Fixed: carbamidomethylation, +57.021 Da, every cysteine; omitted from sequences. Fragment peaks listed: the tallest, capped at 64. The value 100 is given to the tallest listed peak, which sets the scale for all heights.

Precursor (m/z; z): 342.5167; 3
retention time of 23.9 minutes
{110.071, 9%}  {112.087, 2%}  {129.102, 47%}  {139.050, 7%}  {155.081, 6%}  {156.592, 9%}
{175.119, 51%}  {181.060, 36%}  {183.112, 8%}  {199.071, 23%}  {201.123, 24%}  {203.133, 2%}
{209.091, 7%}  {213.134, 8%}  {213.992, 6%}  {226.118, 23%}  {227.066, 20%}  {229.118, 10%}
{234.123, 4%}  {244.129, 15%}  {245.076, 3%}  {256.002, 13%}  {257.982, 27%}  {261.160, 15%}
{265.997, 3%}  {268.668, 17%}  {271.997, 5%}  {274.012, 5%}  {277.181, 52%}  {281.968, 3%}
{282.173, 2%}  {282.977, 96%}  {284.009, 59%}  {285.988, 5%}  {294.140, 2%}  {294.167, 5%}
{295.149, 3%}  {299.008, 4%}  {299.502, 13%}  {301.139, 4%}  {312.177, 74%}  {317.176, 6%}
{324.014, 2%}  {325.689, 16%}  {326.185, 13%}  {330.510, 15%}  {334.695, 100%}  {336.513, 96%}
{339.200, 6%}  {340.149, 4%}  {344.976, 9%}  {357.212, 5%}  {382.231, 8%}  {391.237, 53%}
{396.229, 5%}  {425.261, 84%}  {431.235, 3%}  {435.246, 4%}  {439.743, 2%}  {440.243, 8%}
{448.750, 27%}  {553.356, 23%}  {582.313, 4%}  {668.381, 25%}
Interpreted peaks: 175.119 -> y1 +R, 312.177 -> y2 +H, 156.592 -> y2++, 425.261 -> y3 +L, 213.134 -> y3++, 553.356 -> y4 +K, 277.181 -> y4++, 668.381 -> y5 +D, 334.695 -> y5++, 391.237 -> y6++ +L, 261.160 -> y6+++, 448.750 -> y7++ +D, 299.502 -> y7+++, 245.076 -> b2 +ED, 294.167 -> y2-H2O, 295.149 -> y2-NH3, 268.668 -> y4-NH3++, 325.689 -> y5-H2O++, 326.185 -> y5-NH3++, 382.231 -> y6-H2O++, 439.743 -> y7-H2O++, 227.066 -> b2-H2O, 340.149 -> b3-H2O, 336.513 -> precursor-H2O+++, 201.123 -> internal-DL-CO, 229.118 -> internal-DL, 244.129 -> internal-DK, 357.212 -> internal-LDK, 110.071 -> immonium H, 112.087 -> immonium R-NH3
ID: EDLDKLHR
Confidence: confident
Lower-ranked matches: n/a
Mass error: -1.8 ppm; Share of listed intensity explained: 63%; Bond coverage: 7 of 7

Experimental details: Sample species: Homo sapiens. Cleavage enzyme: trypsin. Note that fragmentation was by HCD.